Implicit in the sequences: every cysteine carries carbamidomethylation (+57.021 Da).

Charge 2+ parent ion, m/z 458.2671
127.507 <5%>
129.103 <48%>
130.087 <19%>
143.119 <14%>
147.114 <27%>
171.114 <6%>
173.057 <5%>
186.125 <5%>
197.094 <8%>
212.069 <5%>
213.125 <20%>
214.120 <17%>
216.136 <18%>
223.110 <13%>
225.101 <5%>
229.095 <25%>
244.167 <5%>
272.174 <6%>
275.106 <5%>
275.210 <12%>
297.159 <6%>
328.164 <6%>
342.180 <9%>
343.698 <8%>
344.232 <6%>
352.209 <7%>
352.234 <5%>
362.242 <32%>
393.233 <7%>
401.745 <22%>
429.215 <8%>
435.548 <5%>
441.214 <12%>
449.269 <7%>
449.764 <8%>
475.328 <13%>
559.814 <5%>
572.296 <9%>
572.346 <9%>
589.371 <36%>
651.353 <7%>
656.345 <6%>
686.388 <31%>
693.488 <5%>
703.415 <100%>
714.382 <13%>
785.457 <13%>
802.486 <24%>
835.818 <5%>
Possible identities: {"[Acetyl]-AVNNISKK": "99%"}
Mods: acetylation on the N-terminus; Elemental formula: C39H70N12O13; Calculated monoisotopic mass: 914.5185 Da; Mass error: +1.2 ppm; Matched intensity: 78%; Bonds covered: 7 of 7; Residues whose order the peaks leave open: none
Matched peaks:
mz,ion
129.103,y1-H2O
130.087,y1-NH3
147.114,y1
186.125,internal VN-CO
213.125,b2
214.120,internal VN
216.136,internal SK
229.095,internal NN
275.210,y2
328.164,internal VNN
342.180,internal NNI
343.698,y6-NH3²⁺
344.232,y3-H2O
352.209,y6²⁺
362.242,y3
393.233,y7-NH3²⁺
401.745,y7²⁺
429.215,internal NNIS
441.214,b4
449.269,parent-H2O²⁺
475.328,y4
572.346,y5-NH3
589.371,y5
686.388,y6-NH3
703.415,y6
785.457,y7-NH3
802.486,y7

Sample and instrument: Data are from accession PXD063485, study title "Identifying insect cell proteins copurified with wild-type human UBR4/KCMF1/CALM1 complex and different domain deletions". Sample source (organism): Trichoplusia ni. Conditions of this sample: strain: High Five cells; material: purified recombinant human UBR4/KCMF1/CALM1 complex with copurified insect proteins; extract: HisTrap affinity and size-exclusion purification. The protease used was trypsin. Measured on Orbitrap Exploris 480 (HCD).